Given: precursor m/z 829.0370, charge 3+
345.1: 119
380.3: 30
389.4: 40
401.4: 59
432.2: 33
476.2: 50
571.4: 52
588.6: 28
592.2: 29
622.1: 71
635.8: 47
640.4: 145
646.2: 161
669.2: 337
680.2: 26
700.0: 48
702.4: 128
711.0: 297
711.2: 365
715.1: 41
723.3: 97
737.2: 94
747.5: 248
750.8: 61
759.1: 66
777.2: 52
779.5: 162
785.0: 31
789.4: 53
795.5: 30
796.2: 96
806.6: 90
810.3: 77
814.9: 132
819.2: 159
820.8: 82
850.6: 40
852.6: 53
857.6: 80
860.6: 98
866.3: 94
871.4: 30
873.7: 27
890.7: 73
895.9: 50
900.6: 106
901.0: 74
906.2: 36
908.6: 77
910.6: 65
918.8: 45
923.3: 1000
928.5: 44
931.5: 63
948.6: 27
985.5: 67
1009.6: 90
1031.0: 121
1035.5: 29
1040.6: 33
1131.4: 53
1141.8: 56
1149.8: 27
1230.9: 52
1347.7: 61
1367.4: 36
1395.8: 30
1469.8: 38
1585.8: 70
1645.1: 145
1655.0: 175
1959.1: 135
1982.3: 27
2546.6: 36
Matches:
  YDFTLGC[+57.0215]AGYPEGHIQAESLEK (90%)
Matched intensity: 36%
Bonds covered: 10 of 21
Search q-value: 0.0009
From protein: Methylenetetrahydrofolate reductase (metF, A0A975GJ03)
Protein positions: 138-159
Neutral mass: 2484.089 Da
Fragment assignments: y3 at 389.4; y4 at 476.2; b5 at 640.4; y12^2+ at 669.2; y13^2+ at 750.8; y14^2+ at 779.5; b14^2+ at 785.0; y15^2+ at 814.9; b7 at 857.6; y8-NH3 or a8 at 900.6; y17^2+ at 923.3; b8 at 928.5; b9 at 985.5; y19^2+ at 1031.0; y18 at 1959.1

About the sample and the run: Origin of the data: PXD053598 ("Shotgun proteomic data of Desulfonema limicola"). This sample is of Desulfonema limicola str. Jadebusen origin. Sample details: strain: Jadebusen; material: cells; extract: whole-cell urea/thiourea lysate, tryptic in-solution digest (shotgun). The protease here was trypsin. The mass spectrometer used for acquisition was Bruker Daltonics amaZon series. Expect fragment mass errors of up to 0.5 m/z.